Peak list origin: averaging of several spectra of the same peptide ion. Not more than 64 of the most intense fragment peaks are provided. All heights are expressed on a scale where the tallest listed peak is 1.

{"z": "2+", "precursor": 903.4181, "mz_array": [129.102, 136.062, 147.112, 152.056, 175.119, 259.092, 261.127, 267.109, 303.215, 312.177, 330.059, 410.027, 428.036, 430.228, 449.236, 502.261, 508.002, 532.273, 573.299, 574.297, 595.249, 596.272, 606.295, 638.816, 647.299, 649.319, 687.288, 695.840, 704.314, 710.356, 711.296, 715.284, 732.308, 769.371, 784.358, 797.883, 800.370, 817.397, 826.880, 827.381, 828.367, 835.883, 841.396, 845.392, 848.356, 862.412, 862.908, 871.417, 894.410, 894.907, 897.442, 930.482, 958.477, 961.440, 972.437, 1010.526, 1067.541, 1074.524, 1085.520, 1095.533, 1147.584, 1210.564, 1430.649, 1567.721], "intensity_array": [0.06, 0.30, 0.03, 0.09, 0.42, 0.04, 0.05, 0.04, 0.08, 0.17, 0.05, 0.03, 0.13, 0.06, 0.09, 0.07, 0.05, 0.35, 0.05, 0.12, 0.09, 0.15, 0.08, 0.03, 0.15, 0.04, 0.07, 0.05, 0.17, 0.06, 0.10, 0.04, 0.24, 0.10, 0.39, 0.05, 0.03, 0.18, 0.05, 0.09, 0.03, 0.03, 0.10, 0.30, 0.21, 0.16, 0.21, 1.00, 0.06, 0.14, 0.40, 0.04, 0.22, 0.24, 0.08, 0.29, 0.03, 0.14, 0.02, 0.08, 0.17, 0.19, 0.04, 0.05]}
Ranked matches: {"FGFNEHLLHDM(+15.99)HHR": "99%"}
PTMs: oxidation on M11; Molecular formula: C80H112N26O21S; Theoretical neutral mass: 1804.8216 Da; Share of listed intensity explained: 75%; Bond coverage: 9 of 13; Protein match: Starvation-sensing protein RspA (rspA, P38104); Position in protein: 203-216; Organism: Escherichia coli
Annotation:
y1	175.12
y2	312.18
y3	449.24
y4-CH4SO	532.27
y9-CH4SO(2+)	574.30
b5	595.25
y4	596.27
y9(2+)	606.30
y5-CH4SO	647.30
a6	704.31
y5	711.30
b6-NH3	715.28
b6	732.31
y6-CH4SO	784.36
a7	817.40
b7-H2O	827.38
b7-NH3	828.37
b7	845.39
y6	848.36
precursor-CH4SO(2+)	871.42
precursor-H2O(2+)	894.41
precursor-NH3(2+)	894.91
y7-CH4SO	897.44
a8	930.48
b8	958.48
y7	961.44
y8-CH4SO	1010.53
a9	1067.54
y8	1074.52
b9	1095.53
y9-CH4SO	1147.58
b10	1210.56
b12-CH4SO	1430.65
b13-CH4SO	1567.72

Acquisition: Organism of origin: Escherichia coli. Fragmentation: HCD.